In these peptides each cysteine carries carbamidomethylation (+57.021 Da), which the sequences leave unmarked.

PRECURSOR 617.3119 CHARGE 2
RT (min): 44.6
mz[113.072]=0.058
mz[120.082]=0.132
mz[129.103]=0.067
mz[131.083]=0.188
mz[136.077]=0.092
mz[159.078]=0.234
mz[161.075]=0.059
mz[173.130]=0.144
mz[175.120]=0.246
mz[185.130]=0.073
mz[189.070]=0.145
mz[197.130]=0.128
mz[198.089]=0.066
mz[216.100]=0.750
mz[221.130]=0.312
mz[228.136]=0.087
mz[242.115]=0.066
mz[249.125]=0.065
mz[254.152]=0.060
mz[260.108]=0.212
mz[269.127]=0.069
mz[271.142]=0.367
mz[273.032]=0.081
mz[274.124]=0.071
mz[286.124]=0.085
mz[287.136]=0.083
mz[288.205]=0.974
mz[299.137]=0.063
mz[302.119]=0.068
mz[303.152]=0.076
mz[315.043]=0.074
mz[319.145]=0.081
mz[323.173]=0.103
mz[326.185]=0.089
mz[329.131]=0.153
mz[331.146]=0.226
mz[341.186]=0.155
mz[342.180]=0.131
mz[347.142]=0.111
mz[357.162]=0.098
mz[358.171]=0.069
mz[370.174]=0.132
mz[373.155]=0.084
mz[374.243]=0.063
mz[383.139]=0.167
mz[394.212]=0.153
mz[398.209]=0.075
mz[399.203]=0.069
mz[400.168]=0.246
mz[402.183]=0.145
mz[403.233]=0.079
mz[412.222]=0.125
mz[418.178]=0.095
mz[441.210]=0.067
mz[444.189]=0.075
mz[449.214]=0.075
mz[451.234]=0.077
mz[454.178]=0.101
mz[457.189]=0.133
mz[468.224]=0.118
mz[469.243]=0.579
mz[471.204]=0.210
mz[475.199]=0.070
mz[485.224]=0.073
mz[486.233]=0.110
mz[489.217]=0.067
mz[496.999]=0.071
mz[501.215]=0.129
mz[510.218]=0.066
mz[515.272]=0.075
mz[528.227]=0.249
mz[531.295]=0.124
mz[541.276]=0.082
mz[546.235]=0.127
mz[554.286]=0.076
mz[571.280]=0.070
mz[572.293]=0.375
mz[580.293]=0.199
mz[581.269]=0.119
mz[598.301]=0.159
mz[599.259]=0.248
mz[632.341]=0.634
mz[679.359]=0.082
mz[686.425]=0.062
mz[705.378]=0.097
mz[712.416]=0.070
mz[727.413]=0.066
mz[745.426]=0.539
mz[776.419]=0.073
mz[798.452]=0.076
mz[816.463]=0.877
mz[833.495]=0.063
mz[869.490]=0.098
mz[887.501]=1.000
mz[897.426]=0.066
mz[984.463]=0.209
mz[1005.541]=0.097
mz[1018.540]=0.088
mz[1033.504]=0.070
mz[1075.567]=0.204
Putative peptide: SAGMAALTQDIR (confidence 90%)
Formula: C50H88N16O18S; Calculated mass: 1232.6183 Da; Explained intensity: 49%; Species: Homo sapiens; Observed mass: 1232.609 Da; Order taken from the database: S1-A2
Matched peaks: {"175.120": "y1", "288.205": "y2", "403.233": "y3", "531.295": "y4", "632.341": "y5", "745.426": "y6", "816.463": "y7", "887.501": "y8", "1018.540": "y9", "1075.567": "y10", "159.078": "b2", "216.100": "b3", "347.142": "b4", "418.178": "b5", "489.217": "b6", "727.413": "y6-H2O", "798.452": "y7-H2O", "869.490": "y8-H2O", "198.089": "b3-H2O", "329.131": "b4-H2O", "400.168": "b5-H2O", "471.204": "b6-H2O", "131.083": "a2", "319.145": "a4", "161.075": "internal GM-CO", "185.130": "internal AL", "189.070": "internal GM", "260.108": "internal AGM", "274.124": "internal MAA", "331.146": "internal AGMA"}

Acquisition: Material from Homo sapiens was analysed. Fragmentation used: HCD.